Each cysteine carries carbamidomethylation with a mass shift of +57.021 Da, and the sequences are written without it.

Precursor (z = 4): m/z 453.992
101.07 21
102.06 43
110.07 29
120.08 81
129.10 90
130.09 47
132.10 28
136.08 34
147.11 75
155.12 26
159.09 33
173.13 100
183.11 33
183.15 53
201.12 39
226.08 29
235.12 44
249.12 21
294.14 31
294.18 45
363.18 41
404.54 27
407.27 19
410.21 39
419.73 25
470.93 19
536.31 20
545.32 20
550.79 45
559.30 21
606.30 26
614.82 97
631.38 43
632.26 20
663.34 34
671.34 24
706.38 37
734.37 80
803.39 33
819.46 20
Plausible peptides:
- KKYPYWPHQPIENL, probability 90%
Mods: none
Formula: C88H125N21O21
Intensity explained: 35%
Bond coverage: 5 of 13
Protein: ATP synthase peripheral stalk subunit d, mitochondrial (ATP5PD, O75947)
Protein positions: 148-161
Species: Homo sapiens
Observed mass: 1811.939 Da
Residues whose order the peaks leave open: Y3-H8, I11-N13
Ions assigned:
ion	m/z
immonium Q	101.07
immonium E	102.06
immonium H	110.07
b2++	129.10
y1	132.10
immonium Y	136.08
immonium W	159.09
int. PHQ	363.18
b9+++	410.21
b8++	550.79
b9-NH3++	606.30
b9++	614.82
b10++	663.34

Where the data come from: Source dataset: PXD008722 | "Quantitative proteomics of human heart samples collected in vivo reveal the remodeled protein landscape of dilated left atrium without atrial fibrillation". The biological material was derived from Homo sapiens. Recorded for this sample: material: right atrium biopsy; clinical group: mitral valve regurgitation; fraction: 5. Protein digestion was performed with trypsin. Acquired on Q Exactive with HCD.